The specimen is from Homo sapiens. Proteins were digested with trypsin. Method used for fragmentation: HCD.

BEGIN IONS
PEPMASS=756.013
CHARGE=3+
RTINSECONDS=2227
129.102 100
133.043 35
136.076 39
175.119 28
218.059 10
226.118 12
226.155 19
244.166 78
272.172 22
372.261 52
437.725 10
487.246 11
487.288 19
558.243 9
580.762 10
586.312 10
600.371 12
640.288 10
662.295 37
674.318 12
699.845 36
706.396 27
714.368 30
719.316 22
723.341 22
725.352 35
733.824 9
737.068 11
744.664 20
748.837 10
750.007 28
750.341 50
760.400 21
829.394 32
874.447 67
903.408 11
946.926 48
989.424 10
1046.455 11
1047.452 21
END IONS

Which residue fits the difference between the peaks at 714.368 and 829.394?
Measured gap 115.026 versus residue mass 115.027: a match to aspartate (D).

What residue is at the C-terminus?
Lysine, K.

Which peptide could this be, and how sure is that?
1. GC(cam)LRVQDC(cam)GSC(cam)VNC(cam)LDKPK - confident

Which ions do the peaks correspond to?
244.17 y2
372.26 y3
487.29 y4
600.37 y5
760.40 y6
874.45 y7
437.73 y7^2+
719.32 y12^2+
218.06 b2
487.25 b4
586.31 b5
714.37 b6
829.39 b7
989.42 b8
1046.46 b9
129.10 y1-H2O
226.16 y2-H2O
558.24 b10-H2O^2+
750.01 precursor-H2O^3+
750.34 precursor-NH3^3+
133.04 imm(C(cam))

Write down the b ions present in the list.
b2, b4, b5, b6, b7, b8 and b9.